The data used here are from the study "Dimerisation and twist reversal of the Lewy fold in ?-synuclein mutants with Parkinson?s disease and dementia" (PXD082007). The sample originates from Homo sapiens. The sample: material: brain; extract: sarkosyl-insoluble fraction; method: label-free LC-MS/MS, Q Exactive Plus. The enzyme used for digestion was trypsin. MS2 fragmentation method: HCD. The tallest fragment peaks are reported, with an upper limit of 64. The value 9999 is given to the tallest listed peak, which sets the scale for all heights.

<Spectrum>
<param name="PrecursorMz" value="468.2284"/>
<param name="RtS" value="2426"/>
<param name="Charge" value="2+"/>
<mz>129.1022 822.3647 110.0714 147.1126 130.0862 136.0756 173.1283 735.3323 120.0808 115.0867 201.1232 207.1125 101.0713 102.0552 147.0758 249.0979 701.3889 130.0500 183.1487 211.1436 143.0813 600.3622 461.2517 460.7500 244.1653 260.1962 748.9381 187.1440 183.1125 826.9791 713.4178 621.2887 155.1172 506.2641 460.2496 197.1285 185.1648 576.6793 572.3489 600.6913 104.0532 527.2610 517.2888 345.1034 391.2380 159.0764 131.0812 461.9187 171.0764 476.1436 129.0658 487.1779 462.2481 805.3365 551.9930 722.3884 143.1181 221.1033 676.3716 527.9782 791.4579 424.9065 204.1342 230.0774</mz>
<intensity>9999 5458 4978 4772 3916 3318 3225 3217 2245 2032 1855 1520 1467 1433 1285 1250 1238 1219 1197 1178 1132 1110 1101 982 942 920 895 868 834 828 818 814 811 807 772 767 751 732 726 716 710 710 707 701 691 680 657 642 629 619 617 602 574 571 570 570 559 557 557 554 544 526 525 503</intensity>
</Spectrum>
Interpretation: LSNDDMLK
Match probability: 99%
Modifications: none | Elemental formula: C38H66N10O15S | Calculated monoisotopic mass: 934.4430 Da | Intensity explained: 44% | Bond coverage: 7 of 7 | Source protein: Dedicator of cytokinesis protein 9 (DOCK9, Q9BZ29) | Protein positions: 557-564 | Protein's organism: Homo sapiens | Neutral mass: 934.442 Da | Order not shown by the fragments: none
Ions assigned: 104.0532 is immonium M, 129.1022 is y(1)-H2O, 130.0862 is y(1)-NH3, 147.1126 is y(1), 173.1283 is a(2), 183.1125 is b(2)-H2O, 201.1232 is b(2), 260.1962 is y(2), 345.1034 is int(NDD), 391.2380 is y(3), 476.1436 is int(NDDM), 506.2641 is y(4), 621.2887 is y(5), 735.3323 is y(6), 805.3365 is y(7)-NH3, 822.3647 is y(7)